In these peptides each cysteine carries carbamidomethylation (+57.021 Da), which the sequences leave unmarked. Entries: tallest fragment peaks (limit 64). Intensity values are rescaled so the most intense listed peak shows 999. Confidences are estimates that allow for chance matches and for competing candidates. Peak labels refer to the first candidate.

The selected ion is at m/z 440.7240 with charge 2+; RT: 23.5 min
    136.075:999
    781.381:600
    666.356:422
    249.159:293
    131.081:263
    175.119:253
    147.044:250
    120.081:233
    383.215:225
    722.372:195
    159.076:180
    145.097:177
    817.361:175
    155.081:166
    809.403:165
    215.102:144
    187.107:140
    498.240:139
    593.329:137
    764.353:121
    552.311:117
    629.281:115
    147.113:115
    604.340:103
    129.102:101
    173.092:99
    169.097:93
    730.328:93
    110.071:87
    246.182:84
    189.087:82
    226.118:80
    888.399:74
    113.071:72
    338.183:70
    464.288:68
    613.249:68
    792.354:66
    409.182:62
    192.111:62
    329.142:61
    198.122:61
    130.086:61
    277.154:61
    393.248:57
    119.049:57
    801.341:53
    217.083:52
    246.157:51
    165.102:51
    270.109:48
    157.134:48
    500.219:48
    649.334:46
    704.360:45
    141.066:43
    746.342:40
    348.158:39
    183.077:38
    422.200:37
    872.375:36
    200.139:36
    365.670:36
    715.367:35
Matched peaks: [(147.113, "y1"), (246.182, "y2"), (393.248, "y3"), (464.288, "y4"), (593.329, "y5"), (722.372, "y6"), (809.403, "y7"), (159.076, "b2"), (129.102, "y1-H2O"), (130.086, "y1-NH3"), (704.360, "y6-H2O"), (141.066, "b2-H2O"), (270.109, "b3-H2O"), (131.081, "a2"), (348.158, "int EAF"), (120.081, "immonium F")]
Leading candidate: ASEEAFVK 0.99
Elemental formula: C39H61N9O14; Precursor error: -0.4 ppm; Explained intensity: 23%; Measured neutral mass: 879.433 Da; Order taken from the database: none

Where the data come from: The study's record names Homo sapiens and Mus musculus. Recorded for this sample: strain: C57BL/6; material: cerebellum; genotype: Sacs knockout; extract: whole tissue lysate (8 M urea); method: Orbitrap Exploris 480. Digested with trypsin. The peptide ions were fragmented by HCD.